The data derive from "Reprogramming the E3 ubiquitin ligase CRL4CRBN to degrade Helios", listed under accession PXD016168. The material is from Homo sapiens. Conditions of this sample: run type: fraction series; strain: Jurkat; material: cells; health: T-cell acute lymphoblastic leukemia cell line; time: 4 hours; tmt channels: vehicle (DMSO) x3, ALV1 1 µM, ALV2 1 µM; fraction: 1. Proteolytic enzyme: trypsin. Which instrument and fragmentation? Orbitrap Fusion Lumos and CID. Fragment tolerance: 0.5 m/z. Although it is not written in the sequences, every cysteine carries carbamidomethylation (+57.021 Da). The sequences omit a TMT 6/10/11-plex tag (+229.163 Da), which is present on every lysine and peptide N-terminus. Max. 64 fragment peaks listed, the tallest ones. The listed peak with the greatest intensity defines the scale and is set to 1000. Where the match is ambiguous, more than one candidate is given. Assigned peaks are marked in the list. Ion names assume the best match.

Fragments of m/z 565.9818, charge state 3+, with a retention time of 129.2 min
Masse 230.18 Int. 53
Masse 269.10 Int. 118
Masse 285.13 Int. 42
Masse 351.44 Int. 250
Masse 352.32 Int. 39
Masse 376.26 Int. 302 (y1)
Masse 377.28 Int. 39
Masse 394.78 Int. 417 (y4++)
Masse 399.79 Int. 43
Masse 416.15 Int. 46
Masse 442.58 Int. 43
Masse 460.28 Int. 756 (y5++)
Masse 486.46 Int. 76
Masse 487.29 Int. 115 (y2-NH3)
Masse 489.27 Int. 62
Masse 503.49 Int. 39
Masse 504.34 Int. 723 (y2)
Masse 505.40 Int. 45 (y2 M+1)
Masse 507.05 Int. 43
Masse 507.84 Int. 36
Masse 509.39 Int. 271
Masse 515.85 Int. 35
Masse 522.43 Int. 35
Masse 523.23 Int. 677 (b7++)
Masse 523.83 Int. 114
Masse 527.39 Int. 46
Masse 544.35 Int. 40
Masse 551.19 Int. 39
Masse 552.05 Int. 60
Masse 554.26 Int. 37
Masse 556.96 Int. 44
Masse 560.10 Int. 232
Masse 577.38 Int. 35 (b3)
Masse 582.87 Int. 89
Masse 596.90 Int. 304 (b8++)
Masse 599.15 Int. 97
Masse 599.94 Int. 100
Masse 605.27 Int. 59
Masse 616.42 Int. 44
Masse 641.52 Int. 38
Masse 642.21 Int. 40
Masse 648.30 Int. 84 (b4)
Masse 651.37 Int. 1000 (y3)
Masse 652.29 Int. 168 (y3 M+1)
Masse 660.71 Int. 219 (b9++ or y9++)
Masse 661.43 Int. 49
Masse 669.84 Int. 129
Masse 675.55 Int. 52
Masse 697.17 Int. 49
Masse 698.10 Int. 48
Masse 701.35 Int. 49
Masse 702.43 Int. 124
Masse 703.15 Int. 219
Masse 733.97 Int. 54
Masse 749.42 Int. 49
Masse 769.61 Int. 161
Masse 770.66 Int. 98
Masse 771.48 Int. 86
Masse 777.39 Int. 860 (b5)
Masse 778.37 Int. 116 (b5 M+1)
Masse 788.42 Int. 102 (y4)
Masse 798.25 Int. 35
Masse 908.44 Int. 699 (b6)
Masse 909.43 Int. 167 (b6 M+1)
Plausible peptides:
  FSLAEMHFQK (prob. 0.99)
Chemical formula: C73[13C]8H124N16[15N]2O19S | Monoisotopic mass: 1694.9220 Da | Error: +0.9 ppm | Matched intensity: 66% | Bond coverage: 7 of 9 | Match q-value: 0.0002 | Protein: Cell division cycle protein 27 homolog (CDC27, P30260) | Residues: 651-660